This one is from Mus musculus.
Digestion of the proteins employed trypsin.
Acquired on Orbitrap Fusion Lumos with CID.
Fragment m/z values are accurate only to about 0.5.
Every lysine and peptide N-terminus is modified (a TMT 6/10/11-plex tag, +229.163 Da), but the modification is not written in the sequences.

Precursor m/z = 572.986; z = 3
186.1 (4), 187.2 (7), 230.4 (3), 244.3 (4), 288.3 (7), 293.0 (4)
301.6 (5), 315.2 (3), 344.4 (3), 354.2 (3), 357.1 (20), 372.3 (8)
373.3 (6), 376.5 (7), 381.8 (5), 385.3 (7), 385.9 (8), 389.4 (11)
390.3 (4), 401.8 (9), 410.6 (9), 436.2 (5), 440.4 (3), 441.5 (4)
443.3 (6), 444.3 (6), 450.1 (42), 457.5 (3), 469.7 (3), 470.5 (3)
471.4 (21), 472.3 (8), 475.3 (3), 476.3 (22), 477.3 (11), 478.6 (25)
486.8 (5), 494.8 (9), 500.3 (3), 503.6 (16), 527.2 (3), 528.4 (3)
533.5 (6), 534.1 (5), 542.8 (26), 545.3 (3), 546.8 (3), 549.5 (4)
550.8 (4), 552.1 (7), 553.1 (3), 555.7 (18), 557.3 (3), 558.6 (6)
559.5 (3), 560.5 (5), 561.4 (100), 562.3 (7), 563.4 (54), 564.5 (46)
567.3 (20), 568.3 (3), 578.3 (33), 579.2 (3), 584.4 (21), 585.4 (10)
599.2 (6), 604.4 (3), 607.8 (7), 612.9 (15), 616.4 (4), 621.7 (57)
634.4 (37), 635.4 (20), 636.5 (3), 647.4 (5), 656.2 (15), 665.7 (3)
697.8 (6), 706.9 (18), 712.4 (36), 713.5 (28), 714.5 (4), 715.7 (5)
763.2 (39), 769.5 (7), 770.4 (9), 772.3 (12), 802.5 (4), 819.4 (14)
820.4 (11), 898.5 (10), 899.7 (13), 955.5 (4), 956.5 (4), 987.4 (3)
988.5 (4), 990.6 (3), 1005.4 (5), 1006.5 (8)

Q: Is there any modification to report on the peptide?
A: No, there is none to report.

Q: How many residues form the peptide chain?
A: Number of residues: 14.

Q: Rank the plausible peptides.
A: LQIQGEGQASSTIR [0.99]

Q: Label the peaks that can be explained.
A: y2 at 288.3; y3-NH3 at 372.3; y7^2+ at 381.8; y3 at 389.4; y3 13C at 390.3; y8^2+ at 410.6; b2 at 471.4; b2 13C at 472.3; y4 at 476.3; b7^2+ at 478.6; y10^2+ at 503.6; b8^2+ at 542.8; y5-H2O at 545.3; y5 at 563.4; b9^2+ at 578.3; b3 at 584.4; b3 13C at 585.4; y6-H2O at 616.4; b10^2+ at 621.7; y6 at 634.4; b4 at 712.4; b13-H2O^2+ at 763.2; b5 at 769.5; b13^2+ at 772.3; y8 at 819.4; b6 at 898.5; y10 at 1005.4

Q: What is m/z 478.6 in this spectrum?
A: That's b7^2+ at m/z 478.6, in other words the first 7 residues (LQIQGEG), charge 2+.

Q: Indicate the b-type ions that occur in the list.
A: b2, b3, b4, b5, b6, b7, b8, b9, b10 and b13.

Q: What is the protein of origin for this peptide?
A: Mitochondrial brown fat uncoupling protein 1 (Ucp1, P12242), residues 41 to 54.

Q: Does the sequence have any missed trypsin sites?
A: No missed sites.